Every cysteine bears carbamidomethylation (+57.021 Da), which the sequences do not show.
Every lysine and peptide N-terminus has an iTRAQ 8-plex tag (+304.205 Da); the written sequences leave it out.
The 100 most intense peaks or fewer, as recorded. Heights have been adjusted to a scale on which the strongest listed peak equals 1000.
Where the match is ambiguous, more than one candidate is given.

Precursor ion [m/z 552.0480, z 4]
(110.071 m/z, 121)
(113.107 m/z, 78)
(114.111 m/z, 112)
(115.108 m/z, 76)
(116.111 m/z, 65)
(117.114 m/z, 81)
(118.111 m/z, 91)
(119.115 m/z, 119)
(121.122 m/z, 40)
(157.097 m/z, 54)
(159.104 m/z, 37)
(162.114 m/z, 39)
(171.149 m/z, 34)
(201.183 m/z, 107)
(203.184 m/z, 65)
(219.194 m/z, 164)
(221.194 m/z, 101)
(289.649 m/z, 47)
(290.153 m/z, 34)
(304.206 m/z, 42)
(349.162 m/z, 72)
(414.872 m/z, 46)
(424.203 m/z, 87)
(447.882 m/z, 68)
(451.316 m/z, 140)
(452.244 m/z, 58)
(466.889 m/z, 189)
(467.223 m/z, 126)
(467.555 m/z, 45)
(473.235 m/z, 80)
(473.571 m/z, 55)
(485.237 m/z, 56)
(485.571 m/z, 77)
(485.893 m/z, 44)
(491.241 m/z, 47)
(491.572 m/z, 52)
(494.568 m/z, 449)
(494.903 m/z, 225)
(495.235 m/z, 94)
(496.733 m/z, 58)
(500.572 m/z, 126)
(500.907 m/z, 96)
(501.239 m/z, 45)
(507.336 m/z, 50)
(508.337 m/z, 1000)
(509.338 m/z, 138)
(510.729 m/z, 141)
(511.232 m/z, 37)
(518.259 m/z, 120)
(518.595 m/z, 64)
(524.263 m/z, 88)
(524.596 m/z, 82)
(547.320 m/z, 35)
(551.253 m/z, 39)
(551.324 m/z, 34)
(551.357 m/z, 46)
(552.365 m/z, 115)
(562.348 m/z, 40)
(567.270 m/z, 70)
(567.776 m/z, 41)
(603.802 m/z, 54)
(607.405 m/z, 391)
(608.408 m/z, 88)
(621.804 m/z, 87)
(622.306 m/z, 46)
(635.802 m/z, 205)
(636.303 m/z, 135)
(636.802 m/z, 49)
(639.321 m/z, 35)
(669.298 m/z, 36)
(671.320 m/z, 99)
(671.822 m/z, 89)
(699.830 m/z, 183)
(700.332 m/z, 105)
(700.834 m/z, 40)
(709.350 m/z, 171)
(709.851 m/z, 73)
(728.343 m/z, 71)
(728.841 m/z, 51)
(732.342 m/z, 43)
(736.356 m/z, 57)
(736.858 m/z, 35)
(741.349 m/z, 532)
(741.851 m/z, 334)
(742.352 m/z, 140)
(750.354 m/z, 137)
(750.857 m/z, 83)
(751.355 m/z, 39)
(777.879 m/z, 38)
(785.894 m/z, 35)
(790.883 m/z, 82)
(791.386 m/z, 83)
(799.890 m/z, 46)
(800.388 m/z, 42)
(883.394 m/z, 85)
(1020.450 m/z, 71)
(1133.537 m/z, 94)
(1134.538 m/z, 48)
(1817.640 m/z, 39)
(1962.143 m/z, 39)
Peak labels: [(451.32, "y1+ +K"), (508.34, "y2+ +G"), (607.41, "y3+ +V"), (304.21, "y3++"), (452.24, "b1+ +M(ox)"), (669.30, "b3+ +CG"), (883.39, "b5+ +VD"), (1020.45, "b6+ +H"), (510.73, "b6++"), (1133.54, "b7+ +I"), (567.27, "b7++"), (635.80, "b8++ +H"), (424.20, "b8+++"), (671.32, "b9++ +A"), (447.88, "b9+++"), (699.83, "b10++ +G"), (466.89, "b10+++"), (750.35, "b11++ +T"), (500.57, "b11+++"), (799.89, "b12++ +V"), (741.35, "b11-H2O++"), (790.88, "b12-H2O++"), (157.10, "int(GV)"), (110.07, "imm H"), (113.11, "tag reporter"), (114.11, "tag reporter"), (115.11, "tag reporter"), (116.11, "tag reporter"), (117.11, "tag reporter"), (118.11, "tag reporter"), (119.12, "tag reporter"), (121.12, "tag reporter"), (467.22, "b10+++ isotope"), (467.56, "b10+++ 2nd isotope"), (500.91, "b11+++ isotope"), (501.24, "b11+++ 2nd isotope"), (509.34, "y2+ isotope"), (511.23, "b6++ isotope"), (567.78, "b7++ isotope"), (608.41, "y3+ isotope"), (636.30, "b8++ isotope"), (636.80, "b8++ 2nd isotope"), (671.82, "b9++ isotope"), (700.33, "b10++ isotope"), (700.83, "b10++ 2nd isotope"), (741.85, "b11-H2O++ isotope"), (742.35, "b11-H2O++ 2nd isotope"), (750.86, "b11++ isotope"), (751.36, "b11++ 2nd isotope"), (791.39, "b12-H2O++ isotope"), (800.39, "b12++ isotope"), (1134.54, "b7+ isotope")]
Peptide: M(ox)CGVDHIHAGTVVGK
Confidence: almost certain
Close rivals: n/a
Observed mass: 2204.163 Da
Stretches of unproven order: C2-G3, V4-D5

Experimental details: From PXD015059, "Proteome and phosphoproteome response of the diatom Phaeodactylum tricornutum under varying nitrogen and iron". The sample is from Phaeodactylum tricornutum. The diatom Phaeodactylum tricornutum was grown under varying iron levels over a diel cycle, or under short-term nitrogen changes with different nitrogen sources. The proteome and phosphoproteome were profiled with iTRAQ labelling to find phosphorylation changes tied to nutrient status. Experimental condition: material: cells; fraction: fraction 4. These spectra were measured on LTQ Orbitrap Velos.